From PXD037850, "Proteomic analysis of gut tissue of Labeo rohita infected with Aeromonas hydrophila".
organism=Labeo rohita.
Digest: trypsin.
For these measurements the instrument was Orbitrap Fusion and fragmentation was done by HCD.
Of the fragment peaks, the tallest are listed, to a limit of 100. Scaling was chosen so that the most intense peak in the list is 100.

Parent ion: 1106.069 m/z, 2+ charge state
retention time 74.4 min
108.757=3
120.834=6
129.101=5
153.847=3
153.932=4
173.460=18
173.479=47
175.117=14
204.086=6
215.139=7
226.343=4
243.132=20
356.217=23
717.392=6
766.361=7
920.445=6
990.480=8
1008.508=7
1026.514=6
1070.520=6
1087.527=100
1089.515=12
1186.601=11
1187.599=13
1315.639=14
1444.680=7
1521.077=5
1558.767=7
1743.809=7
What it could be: {"ELLIANNQEVPSGESNILDR": "90%"}
Mods: none | Chemical formula: C93H155N27O35 | Calculated monoisotopic mass: 2210.1179 Da | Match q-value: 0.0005
Interpreted peaks: 175.12 -> y1, 215.14 -> a2, 243.13 -> b2, 356.22 -> b3, 717.39 -> y6, 990.48 -> y9, 1008.51 -> b9-NH3, 1070.52 -> y10-NH3, 1087.53 -> y10, 1186.60 -> y11, 1187.60 -> y11 iso1, 1315.64 -> y12